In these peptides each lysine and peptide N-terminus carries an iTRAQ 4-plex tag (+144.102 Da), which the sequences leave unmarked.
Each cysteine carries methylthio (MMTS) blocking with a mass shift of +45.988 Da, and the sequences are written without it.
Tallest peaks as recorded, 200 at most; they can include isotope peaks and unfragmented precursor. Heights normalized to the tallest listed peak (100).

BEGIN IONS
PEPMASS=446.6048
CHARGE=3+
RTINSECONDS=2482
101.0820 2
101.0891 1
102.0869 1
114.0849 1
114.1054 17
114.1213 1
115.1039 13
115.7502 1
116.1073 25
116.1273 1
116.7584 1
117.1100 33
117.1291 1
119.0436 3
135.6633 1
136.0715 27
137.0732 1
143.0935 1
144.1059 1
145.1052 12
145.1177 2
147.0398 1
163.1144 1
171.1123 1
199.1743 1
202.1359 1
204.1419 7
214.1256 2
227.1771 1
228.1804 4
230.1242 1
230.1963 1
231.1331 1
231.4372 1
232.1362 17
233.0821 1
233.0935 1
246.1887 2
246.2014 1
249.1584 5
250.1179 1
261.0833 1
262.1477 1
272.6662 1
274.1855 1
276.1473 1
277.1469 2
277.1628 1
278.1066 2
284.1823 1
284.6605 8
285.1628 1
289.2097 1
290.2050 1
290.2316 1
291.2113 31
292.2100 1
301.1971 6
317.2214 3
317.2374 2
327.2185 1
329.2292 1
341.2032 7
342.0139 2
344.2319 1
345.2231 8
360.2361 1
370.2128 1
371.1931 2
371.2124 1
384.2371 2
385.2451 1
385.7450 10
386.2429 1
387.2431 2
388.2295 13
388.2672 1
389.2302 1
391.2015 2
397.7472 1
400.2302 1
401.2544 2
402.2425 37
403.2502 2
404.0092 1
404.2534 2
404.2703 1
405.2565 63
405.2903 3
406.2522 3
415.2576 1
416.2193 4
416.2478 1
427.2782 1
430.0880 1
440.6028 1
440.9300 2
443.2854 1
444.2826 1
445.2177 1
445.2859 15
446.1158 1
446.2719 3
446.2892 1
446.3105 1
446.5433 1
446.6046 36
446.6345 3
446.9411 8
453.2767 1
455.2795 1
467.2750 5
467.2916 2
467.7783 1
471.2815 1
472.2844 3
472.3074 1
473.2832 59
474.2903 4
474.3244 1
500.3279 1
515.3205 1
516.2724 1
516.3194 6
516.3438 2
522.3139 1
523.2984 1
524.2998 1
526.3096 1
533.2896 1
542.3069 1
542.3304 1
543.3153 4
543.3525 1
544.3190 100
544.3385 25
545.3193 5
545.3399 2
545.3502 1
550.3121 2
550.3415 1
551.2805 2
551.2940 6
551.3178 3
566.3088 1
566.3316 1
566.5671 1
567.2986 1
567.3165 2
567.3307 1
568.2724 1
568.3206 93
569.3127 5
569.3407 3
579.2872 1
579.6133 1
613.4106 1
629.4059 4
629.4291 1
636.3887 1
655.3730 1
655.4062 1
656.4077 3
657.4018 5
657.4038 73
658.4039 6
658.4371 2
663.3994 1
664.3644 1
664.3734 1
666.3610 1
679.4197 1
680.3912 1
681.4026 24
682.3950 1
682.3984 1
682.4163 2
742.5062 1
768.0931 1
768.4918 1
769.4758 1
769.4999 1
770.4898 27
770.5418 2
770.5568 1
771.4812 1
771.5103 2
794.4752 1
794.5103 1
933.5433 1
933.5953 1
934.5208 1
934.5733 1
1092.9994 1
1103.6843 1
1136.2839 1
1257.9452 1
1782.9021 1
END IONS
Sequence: SLGAAIIYNK, probability 99%
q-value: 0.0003
Neutral mass: 1336.793 Da
Peak annotations: 544.3190 [b5], 568.3206 [y3], 657.4038 [b6], 405.2565 [y2], 473.2832 [b4], 402.2425 [b3], 446.6046 [parent^3+], 117.1100 [reporter ion], 291.2113 [y1], 770.4898 [b7], 116.1073 [reporter ion], 681.4026 [y4], 114.1054 [reporter ion], 232.1362 [b1], 445.2859 [a4], 115.1039 [reporter ion], 388.2295 [y2-NH3], 284.6605 [y3^2+], 345.2231 [b2], 446.9411 [parent^3+ 13C], 341.2032 [y4^2+], 204.1419 [a1], 551.2940 [y3-NH3], 658.4039 [b6 13C], 545.3193 [b5 13C], 629.4059 [a6], 474.2903 [b4 13C], 384.2371 [b3-H2O], 440.9300 [parent-NH3^3+], 387.2431 [y2-H2O], 550.3121 [y3-H2O], 664.3734 [y4-NH3], 446.2892 [a4 13C], 327.2185 [b2-H2O], 455.2795 [b4-H2O], 794.4752 [y5], 114.1213 [reporter ion], 276.1473 [y3-NH3^2+], 274.1855 [y1-NH3], 440.6028 [parent-H2O^3+], 171.1123 [internal LG], 397.7472 [y5^2+], 526.3096 [b5-H2O], 389.2302 [y2-NH3 13C], 285.1628 [y3^2+ 13C], 933.5433 [b8]

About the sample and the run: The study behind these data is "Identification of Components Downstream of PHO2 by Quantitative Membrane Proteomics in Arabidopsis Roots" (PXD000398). Species of origin: Arabidopsis thaliana. Recorded for this sample: material: root; fraction: SCX fraction 48. The sample was digested using trypsin. Acquisition instrument: TripleTOF 5600.